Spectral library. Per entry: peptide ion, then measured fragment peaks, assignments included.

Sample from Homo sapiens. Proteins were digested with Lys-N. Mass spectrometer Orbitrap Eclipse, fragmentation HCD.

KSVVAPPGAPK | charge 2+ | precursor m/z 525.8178
120.081[11]
128.193[5]
128.679[5]
129.102[100] (y1-H2O)
143.614[5]
162.188[6]
173.778[5]
198.122[6] (b2-H2O)
201.252[5]
226.153[5] (y2-H2O)
229.037[15]
244.164[26] (y2)
251.150[6]
315.203[8] (b3)
323.170[11] (APPG internal)
394.210[6]
541.677[7]
555.633[6]
566.328[69] (y6)
594.302[9]
613.556[6]
636.675[8]
637.367[29] (y7)
645.355[8]
681.902[11]
723.398[9]
736.432[24] (b8)
807.474[18] (b9)
835.511[18] (y9)
922.304[8]
922.530[26] (y10)
Conf.: firm, 99%

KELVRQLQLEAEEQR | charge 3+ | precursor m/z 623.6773
129.102[100]
130.050[4]
147.113[5]
175.118[8] (y1)
186.124[5]
187.071[4]
213.124[5]
218.151[4]
230.150[7] (a2)
240.133[13] (b2-H2O)
258.145[5] (b2)
276.156[5]
303.177[18] (y2)
377.204[4]
420.276[7]
432.216[9] (y3)
484.302[4]
486.256[5]
489.791[12] (b8-NH3++)
498.303[13] (b8++)
529.299[4]
540.850[4]
554.845[5] (b9++)
557.293[13]
561.262[10] (y4)
612.327[6]
614.845[4]
615.340[6]
616.294[4]
617.278[4]
618.001[24] (prec-NH3+++)
619.364[6] (b10++)
632.298[33] (y5)
653.316[5]
656.358[6]
672.321[4]
700.364[12] (y11++)
709.330[4]
717.829[4]
738.461[4]
743.335[5] (y6-H2O)
749.901[19] (y12++)
761.341[30] (y6)
772.390[4]
790.400[8]
798.433[6]
806.443[68] (y13++)
861.954[9] (y14-H2O++)
862.452[18] (y14-NH3++)
867.525[9]
870.965[86] (y14++)
874.423[29] (y7)
875.962[8]
876.444[9]
904.478[6]
957.458[6]
980.588[4]
995.600[5] (b8)
1002.498[9]
1003.489[5]
1016.565[4]
1017.564[12]
1117.603[4]
1118.610[14]
Conf.: firm, 99%

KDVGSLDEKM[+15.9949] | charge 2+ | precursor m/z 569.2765
120.490[8]
128.643[8]
129.102[100]
136.076[15]
166.053[26] (y1)
209.280[10]
229.043[26]
240.134[25]
244.128[13] (b2)
294.147[19] (y2)
341.181[9]
405.179[12] (y3-H2O)
447.719[20] (y8++)
512.733[46]
560.769[19] (prec-NH3++)
715.361[19] (b7)
795.355[17] (y7)
844.395[20] (b8)
879.471[17]
892.400[11]
894.417[16] (y8)
972.511[15] (b9)
1009.464[16] (y9)
Conf.: firm, 99%

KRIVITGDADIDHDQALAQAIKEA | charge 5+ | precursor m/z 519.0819
120.081[26]
129.102[100]
132.102[31]
136.076[15]
149.045[20]
167.055[14]
213.087[21]
229.033[29]
239.094[9]
242.185[17]
281.052[24]
299.062[87]
344.181[40]
344.979[11]
347.193[35] (y3)
359.029[10]
393.236[12]
415.037[28]
442.266[32] (b8++)
456.758[11]
457.262[15]
460.276[15] (y4)
477.791[21] (b9++)
491.294[13]
491.796[26]
499.768[11]
522.942[13]
523.280[17]
531.312[27] (y5)
535.297[11] (b10++)
539.820[10]
540.319[13]
540.823[20]
547.297[11]
550.626[29]
554.286[14]
559.955[54] (b15+++)
560.289[78] (b15+++ iso1)
577.967[11]
583.633[30] (b16+++)
606.340[22]
610.439[10] (b5)
611.321[24]
641.366[9] (y6-H2O)
642.347[28] (y6-NH3)
649.338[28]
659.373[14] (y6)
724.290[10]
730.407[13] (y7)
775.396[25] (b14++)
785.455[11]
830.933[11] (b15-NH3++)
839.436[59] (b15++)
860.958[12]
861.458[18]
866.433[12] (b16-NH3++)
874.946[94] (b16++)
920.439[10]
931.492[15] (b17++)
931.997[30] (b17++ iso1)
932.483[10]
982.594[17]
2372.806[10]
2496.039[9]
Conf.: firm, 98%